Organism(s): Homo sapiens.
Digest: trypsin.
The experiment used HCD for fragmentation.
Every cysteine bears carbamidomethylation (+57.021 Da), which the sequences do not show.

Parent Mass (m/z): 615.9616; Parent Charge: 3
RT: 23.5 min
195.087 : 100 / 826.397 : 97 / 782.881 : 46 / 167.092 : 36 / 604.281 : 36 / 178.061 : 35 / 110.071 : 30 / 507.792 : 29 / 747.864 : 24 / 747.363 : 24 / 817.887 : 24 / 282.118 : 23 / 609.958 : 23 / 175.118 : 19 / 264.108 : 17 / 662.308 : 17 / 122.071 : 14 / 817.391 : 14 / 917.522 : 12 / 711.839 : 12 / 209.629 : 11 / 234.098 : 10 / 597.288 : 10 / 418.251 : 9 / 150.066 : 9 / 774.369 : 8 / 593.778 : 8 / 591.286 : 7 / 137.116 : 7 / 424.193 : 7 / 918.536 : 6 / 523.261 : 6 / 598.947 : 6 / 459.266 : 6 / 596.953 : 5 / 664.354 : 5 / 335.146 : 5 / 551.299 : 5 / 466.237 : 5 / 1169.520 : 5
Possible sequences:
  GHSAAVHSFAFSNDSRR (98%)
Elemental formula: C78H116N28O25
Backbone bonds with an ion: 8 of 16
Protein match: Transducin beta-like protein 2 (TBL2, Q9Y4P3)
Location: 277-293
Order taken from the database: S8-D14, S15-R16
Labelled peaks:
195.087 : 100 "b(2)" / 826.397 : 97 "y(15) 2+" / 782.881 : 46 "y(14) 2+" / 167.092 : 36 "a(2)" / 604.281 : 36 "?" / 178.061 : 35 "?" / 110.071 : 30 "imm. H" / 507.792 : 29 "?" / 747.864 : 24 "?" / 747.363 : 24 "?" / 817.887 : 24 "y(15)-NH3 2+" / 282.118 : 23 "b(3)" / 609.958 : 23 "p-H2O 3+" / 175.118 : 19 "y(1)" / 264.108 : 17 "b(3)-H2O" / 662.308 : 17 "y(11) 2+" / 122.071 : 14 "?" / 817.391 : 14 "y(15)-H2O 2+" / 917.522 : 12 "?" / 711.839 : 12 "y(12) 2+" / 209.629 : 11 "y(3) 2+" / 234.098 : 10 "?" / 597.288 : 10 "y(16) 3+ iso1" / 418.251 : 9 "y(3)" / 150.066 : 9 "?" / 774.369 : 8 "y(14)-NH3 2+" / 593.778 : 8 "y(10) 2+" / 591.286 : 7 "?" / 137.116 : 7 "?" / 424.193 : 7 "b(5)" / 918.536 : 6 "?" / 523.261 : 6 "b(6)" / 598.947 : 6 "?" / 459.266 : 6 "?" / 596.953 : 5 "y(16) 3+" / 664.354 : 5 "?" / 335.146 : 5 "b(4)-H2O" / 551.299 : 5 "?" / 466.237 : 5 "?" / 1169.520 : 5 "y(10)-NH3"